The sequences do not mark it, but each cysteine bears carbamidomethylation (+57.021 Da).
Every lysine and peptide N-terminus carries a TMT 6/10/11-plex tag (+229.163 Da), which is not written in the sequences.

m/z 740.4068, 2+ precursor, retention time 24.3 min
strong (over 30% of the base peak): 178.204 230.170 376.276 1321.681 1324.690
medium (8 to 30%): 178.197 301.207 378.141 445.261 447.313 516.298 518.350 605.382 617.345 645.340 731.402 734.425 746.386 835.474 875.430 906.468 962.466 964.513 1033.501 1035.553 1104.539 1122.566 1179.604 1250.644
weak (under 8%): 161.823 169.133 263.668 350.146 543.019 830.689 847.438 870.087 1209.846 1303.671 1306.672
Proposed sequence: AGSAETESAAK
Confidence: very high
Mods: only the fixed ones | Molecular formula: C56[13C]8H108N14[15N]2O23 | Monoisotopic mass: 1478.7982 Da | Mass error: +0.6 ppm | Share of listed intensity explained: 54% | Backbone bonds with an ion: 9 of 10 | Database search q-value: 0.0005 | Source protein: Neuromodulin (Gap43, P06837) | Protein positions: 126-136 | Taxon: Mus musculus | Observed mass: 1478.799 Da
Peak annotations:
- y1, 376.28
- y2, 447.31
- y3, 518.35
- y4, 605.38
- y5, 734.43
- y6, 835.47
- y7, 964.51
- y8, 1035.55
- y10, 1179.60
- b1, 301.21
- b3, 445.26
- b4, 516.30
- b5, 645.34
- b6, 746.39
- b7, 875.43
- b8, 962.47
- b9, 1033.50
- b10, 1104.54
- a5, 617.35
- a7, 847.44
- precursor-H2O++, 731.40
- whole tag, 230.17

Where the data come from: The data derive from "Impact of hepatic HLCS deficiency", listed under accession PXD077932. The specimen is from Mus musculus. Experimental condition: run type: fraction series; material: liver; genotype: Hlcs floxed; time: 24 h fasted; tmt mix: eGFP-injected control and iCre-injected Hlcs liver knockout; fraction: 22. The digesting enzyme was trypsin. Instrument = Orbitrap Fusion Lumos; fragmentation = HCD.